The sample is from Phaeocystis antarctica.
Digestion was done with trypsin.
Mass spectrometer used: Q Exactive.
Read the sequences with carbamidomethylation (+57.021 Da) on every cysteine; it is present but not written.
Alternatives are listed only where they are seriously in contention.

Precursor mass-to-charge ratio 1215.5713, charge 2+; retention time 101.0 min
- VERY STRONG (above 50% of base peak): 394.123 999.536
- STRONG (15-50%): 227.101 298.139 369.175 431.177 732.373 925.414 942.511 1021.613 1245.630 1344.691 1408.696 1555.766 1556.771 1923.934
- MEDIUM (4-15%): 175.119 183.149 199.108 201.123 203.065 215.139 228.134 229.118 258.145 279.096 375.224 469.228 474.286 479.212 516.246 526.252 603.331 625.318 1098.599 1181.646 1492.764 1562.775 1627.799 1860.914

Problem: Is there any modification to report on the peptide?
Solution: Yes, namely oxidation on M11.

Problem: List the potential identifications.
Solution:
- YDDLPEAAFYM[Oxidation]VGPIEEVVEK | 99%

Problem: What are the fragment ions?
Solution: 394.123: b3, 999.536: y9, 298.139: int. PEA, 227.101: int. PE, 369.175: int. PEAA, 1245.630: y11, 942.511: y8, 1408.696: y12, 1344.691: y12-CH4SO, 732.373: y6, 1556.771: y13 M+1, 1555.766: y13, 1923.934: y17, 375.224: y3, 201.123: int. DL-CO, 1098.599: y10, 516.246: int. PEAAF, 474.286: y4, 603.331: y5, 229.118: int. DL, 469.228: int. PIEE, 279.096: b2, 258.145: y2-H2O, 199.108: int. PE-CO

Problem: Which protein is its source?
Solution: ATP synthase subunit beta (PANT1444_LOCUS20575, A0A7S0I4T9), residues 466 to 486.